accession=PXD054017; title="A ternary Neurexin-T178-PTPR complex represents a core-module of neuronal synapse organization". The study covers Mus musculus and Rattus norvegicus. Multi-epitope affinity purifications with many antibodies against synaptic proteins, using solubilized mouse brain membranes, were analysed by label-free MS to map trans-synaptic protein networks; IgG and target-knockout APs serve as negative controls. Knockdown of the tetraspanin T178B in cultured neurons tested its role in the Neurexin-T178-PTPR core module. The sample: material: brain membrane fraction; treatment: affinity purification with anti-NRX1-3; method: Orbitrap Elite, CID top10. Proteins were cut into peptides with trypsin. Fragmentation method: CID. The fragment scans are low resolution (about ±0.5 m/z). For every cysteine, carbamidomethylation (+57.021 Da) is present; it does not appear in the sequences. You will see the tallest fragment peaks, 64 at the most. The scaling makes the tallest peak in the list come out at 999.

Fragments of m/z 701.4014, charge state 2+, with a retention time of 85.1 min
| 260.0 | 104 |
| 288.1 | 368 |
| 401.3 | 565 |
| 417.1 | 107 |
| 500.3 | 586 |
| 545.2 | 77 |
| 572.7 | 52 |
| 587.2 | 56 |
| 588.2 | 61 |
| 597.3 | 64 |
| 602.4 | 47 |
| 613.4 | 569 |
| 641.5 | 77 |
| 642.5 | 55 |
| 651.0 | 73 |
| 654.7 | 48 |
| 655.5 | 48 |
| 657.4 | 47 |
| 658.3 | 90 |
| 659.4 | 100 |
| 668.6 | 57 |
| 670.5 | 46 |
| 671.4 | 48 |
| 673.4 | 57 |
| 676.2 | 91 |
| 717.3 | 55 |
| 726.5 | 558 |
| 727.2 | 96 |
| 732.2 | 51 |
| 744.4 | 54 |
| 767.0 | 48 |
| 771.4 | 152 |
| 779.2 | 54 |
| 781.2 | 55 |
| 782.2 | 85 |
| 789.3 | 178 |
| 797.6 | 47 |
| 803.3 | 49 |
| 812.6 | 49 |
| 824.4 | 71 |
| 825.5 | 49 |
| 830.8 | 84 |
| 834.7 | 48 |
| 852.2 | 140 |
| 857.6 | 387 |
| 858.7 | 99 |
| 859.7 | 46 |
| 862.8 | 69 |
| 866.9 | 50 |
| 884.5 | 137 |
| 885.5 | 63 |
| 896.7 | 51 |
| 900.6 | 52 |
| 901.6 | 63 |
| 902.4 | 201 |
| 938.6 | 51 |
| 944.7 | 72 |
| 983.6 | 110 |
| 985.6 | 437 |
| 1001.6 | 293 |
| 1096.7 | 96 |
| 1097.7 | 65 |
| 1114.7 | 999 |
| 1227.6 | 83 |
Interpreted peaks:
401.3: y3
500.3: y4
613.4: y5
726.5: y6
857.6: y7
985.6: y8
1114.7: y9
651.0: y10++
417.1: b3
545.2: b4
676.2: b5
789.3: b6
902.4: b7
1001.6: b8
1227.6: b10
1096.7: y9-H2O
658.3: b5-H2O
771.4: b6-H2O
884.5: b7-H2O
983.6: b8-H2O
260.0: a2
288.1: b2 or y2
858.7: y7 M+1
Matches:
1. TWEQMLLVLLR | 99%
Modifications: none; Chemical formula: C65H108N16O16S; Theoretical neutral mass: 1400.7850 Da; Share of listed intensity explained: 72%; Backbone bonds with an ion: 9 of 10; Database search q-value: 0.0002; Precursor neutral mass: 1400.788 Da; Order not shown by the fragments: none